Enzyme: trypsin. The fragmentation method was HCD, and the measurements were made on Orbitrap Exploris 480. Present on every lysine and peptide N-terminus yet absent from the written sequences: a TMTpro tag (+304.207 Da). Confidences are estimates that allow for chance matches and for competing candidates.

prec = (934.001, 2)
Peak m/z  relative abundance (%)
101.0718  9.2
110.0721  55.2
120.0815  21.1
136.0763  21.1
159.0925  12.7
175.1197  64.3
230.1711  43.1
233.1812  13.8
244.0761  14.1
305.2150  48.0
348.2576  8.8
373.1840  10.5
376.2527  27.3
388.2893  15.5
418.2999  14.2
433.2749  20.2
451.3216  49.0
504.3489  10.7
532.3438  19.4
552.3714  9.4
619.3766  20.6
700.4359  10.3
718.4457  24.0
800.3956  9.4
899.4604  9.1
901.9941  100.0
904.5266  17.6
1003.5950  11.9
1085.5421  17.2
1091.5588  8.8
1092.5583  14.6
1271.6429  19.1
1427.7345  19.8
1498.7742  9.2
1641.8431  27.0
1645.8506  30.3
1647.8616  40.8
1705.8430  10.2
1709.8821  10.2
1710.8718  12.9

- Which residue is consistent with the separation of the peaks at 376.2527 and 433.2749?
  The residue matching the gap of 57.0222 is glycine (G), residue mass 57.0215.

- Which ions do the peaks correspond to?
  * 901.9941 = parent-CH4SO 2+
* 175.1197 = y1
* 305.2150 = whole tag
* 376.2527 = b1
* 718.4457 = b5
* 619.3766 = b4
* 433.2749 = b2
* 1427.7345 = y13-CH4SO
* 532.3438 = b3
* 1271.6429 = y11-CH4SO
* 904.5266 = b6
* 1085.5421 = y9-CH4SO
* 159.0925 = imm(W)
* 1003.5950 = b7
* 504.3489 = a3
* 373.1840 = y3-CH4SO
* 700.4359 = b5-H2O
* 800.3956 = y7-CH4SO
* 101.0718 = imm(Q)
* 899.4604 = y8-CH4SO
* 348.2576 = a1

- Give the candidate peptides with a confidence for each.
  AGVSVWVQAVEM[+15.9949]DR
P(correct): 90%
Lower-ranked matches: none close

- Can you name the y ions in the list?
  y1.

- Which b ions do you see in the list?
  b1, b2, b3, b4, b5, b6 and b7.